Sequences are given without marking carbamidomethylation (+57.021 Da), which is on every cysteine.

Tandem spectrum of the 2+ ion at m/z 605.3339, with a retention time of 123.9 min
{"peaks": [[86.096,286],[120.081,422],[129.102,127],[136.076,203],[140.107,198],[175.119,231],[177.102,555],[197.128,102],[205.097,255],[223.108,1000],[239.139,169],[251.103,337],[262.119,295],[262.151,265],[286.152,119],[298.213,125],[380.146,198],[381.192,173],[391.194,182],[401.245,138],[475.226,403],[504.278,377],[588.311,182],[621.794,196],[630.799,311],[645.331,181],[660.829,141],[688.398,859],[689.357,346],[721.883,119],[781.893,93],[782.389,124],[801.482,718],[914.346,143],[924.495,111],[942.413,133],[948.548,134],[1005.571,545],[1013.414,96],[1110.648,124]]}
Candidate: GFGFIK[Propionyl]LESR [90%]
Modified residues: propionylation on K6
Calculated mass: 1208.6554 Da
Intensity explained: 50%
Neutral mass: 1208.653 Da
Assigned peaks:
175.12 y1 +R
262.15 y2 +S
391.19 y3 +E
504.28 y4 +L
688.40 y5 +K[Propionyl]
801.48 y6 +I
401.25 y6^2
948.55 y7 +F
1005.57 y8 +G
205.10 b2 +GF
262.12 b3 +G
177.10 a2
298.21 internal IK[Propionyl]
86.10 imm(L/I)
120.08 imm(F)

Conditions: Organisms in this study: Escherichia coli and Homo sapiens. Sample conditions: strain: A549; material: cells; treatment: no fixation; dose: 1 mM labeling reagent; time: 30 min labeling; medium: Ham's F-12K with 10% FBS. Proteolysis was carried out with trypsin. Which instrument and fragmentation? Orbitrap Eclipse and HCD.